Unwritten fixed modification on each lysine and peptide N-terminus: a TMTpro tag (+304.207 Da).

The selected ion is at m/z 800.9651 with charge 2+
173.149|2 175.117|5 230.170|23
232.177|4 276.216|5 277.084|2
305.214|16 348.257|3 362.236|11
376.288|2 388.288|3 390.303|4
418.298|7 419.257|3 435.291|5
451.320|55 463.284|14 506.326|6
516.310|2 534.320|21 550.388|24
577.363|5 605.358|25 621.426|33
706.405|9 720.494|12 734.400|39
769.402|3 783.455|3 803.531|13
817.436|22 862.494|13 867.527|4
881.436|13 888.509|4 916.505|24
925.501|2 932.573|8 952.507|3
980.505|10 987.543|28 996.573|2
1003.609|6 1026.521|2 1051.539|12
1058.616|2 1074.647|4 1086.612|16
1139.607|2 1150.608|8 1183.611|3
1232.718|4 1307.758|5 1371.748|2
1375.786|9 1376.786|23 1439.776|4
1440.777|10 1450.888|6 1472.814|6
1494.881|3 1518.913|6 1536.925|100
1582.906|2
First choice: GTAAEM[Oxidation]VAVK (0.99)
Modified residues: oxidation on M6
Elemental formula: C57[13C]14H123N13[15N]4O21S
Precursor mass error: +0.3 ppm
Intensity explained: 62%
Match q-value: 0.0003
Taxon: Mus musculus
Precursor neutral mass: 1599.916 Da
Stretches of unproven order: none
Fragment assignments: 277.084 = int EM[Oxidation] | 305.214 = whole tag | 362.236 = b1 | 435.291 = a2 | 451.320 = y1 | 463.284 = b2 | 506.326 = a3 | 516.310 = b3-H2O | 534.320 = b3 | 550.388 = y2 | 577.363 = a4 | 605.358 = b4 | 621.426 = y3 | 706.405 = a5 | 720.494 = y4 | 734.400 = b5 | 803.531 = y5-CH4SO | 817.436 = b6-CH4SO | 867.527 = y5 | 881.436 = b6 | 916.505 = b7-CH4SO | 932.573 = y6-CH4SO | 952.507 = a7 | 980.505 = b7 | 987.543 = b8-CH4SO | 996.573 = y6 | 1003.609 = y7-CH4SO | 1051.539 = b8 | 1074.647 = y8-CH4SO | 1086.612 = b9-CH4SO | 1150.608 = b9

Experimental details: The sample was obtained from Mus musculus. Protease used: trypsin. The measurements were made on Orbitrap Fusion Lumos.